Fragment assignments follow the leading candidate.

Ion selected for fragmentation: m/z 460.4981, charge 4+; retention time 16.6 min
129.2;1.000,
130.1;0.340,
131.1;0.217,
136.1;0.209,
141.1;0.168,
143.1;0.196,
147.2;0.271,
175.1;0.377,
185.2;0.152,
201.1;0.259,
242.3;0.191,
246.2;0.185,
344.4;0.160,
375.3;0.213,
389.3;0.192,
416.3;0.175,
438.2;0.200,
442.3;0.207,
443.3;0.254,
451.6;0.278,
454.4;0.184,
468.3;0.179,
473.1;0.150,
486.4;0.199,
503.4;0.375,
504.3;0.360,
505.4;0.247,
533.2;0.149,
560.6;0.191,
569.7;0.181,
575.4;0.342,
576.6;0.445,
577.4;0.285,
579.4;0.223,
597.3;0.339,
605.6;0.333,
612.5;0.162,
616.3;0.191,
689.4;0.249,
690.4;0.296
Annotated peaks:
ion	m/z
y1 +K	147.2
y3 +NK	389.3
y4 +N	503.4
y5 +L	616.3
y6(2+) +A	344.4
y9(2+) +AAD	473.1
y11(2+) +GH	569.7
y12(2+) +A	605.6
b3 +[Carbamidomethyl]-TKE	416.3
b11(2+)	576.6
y1-H2O	129.2
y4-NH3	486.4
b12(2+) or b5-H2O	612.5
Match: [Carbamidomethyl]-TKETIAGHAADALNNKK
ID confidence: low
Alternative assignments: TKETIAGH[Carbamidomethyl]AADALNNKK [very low]
Precursor neutral mass: 1837.963 Da

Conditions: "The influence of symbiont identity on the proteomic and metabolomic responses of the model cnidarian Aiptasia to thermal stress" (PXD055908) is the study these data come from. Species: Exaiptasia diaphana. Conditions of this sample: material: host tissue fraction (symbionts removed). Proteins were digested with trypsin. Tandem mass spectra were obtained on Orbitrap Fusion Lumos by means of HCD fragmentation. Low-resolution MS/MS; allow 0.5 m/z on fragment masses.